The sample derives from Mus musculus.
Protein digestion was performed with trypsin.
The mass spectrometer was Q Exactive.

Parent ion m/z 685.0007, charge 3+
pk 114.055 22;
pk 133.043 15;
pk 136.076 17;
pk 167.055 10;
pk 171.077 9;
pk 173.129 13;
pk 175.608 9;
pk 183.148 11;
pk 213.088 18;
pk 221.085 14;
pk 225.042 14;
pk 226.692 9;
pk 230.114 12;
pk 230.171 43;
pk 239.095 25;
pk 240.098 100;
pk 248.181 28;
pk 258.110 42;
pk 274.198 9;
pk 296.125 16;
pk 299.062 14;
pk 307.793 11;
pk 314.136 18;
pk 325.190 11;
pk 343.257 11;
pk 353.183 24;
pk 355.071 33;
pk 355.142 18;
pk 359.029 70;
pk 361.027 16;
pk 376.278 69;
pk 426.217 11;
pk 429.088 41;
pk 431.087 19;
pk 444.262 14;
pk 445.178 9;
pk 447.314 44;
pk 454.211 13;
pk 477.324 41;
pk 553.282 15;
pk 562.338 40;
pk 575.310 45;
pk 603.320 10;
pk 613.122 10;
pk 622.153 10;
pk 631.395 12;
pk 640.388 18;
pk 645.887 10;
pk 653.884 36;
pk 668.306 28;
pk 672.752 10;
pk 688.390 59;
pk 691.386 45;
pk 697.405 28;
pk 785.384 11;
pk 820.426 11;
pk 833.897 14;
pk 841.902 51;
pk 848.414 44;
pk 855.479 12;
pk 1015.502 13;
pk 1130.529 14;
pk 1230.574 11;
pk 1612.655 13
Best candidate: [Acetyl]-AGSLPPC[Carbamidomethyl]VVDC[Carbamidomethyl]GTGYTK[TMT6plex]
Conf.: near certain, 99%
Modifications: acetylation on the N-terminus, carbamidomethylation on C7, carbamidomethylation on C11 and a TMT 6/10/11-plex tag on K17
Mass error: -2.7 ppm
Intensity explained: 41%
Bond coverage: 11 of 16
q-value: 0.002
Source protein: Actin-related protein 3B (Actr3b, Q641P0)
Taxon: Mus musculus
Residues whose order the peaks leave open: P5-V9, G12-T13
Peaks accounted for: 114.055 is b1; 133.043 is imm(C(cam)); 136.076 is imm(Y); 171.077 is b2; 230.114 is a3; 230.171 is whole tag; 240.098 is b3-H2O; 258.110 is b3; 353.183 is b4-H2O; 355.142 is int(PPC[Carbamidomethyl]); 376.278 is y1; 454.211 is int(PPC[Carbamidomethyl]V); 477.324 is y2; 553.282 is int(PPC[Carbamidomethyl]VV); 640.388 is y3; 668.306 is int(PPC[Carbamidomethyl]VVD); 697.405 is y4; 841.902 is y13^2; 855.479 is y6; 1015.502 is y7; 1130.529 is y8
Further peaks fit a co-eluting peptide: [TMT6plex]-DVMIC[Carbamidomethyl]PDTSLEDAK[TMT6plex], charge 3, m/z 684.68; its peaks: 447.314 is y2; 562.338 is y3; 575.310 is b3; 688.390 is b4; 691.386 is y4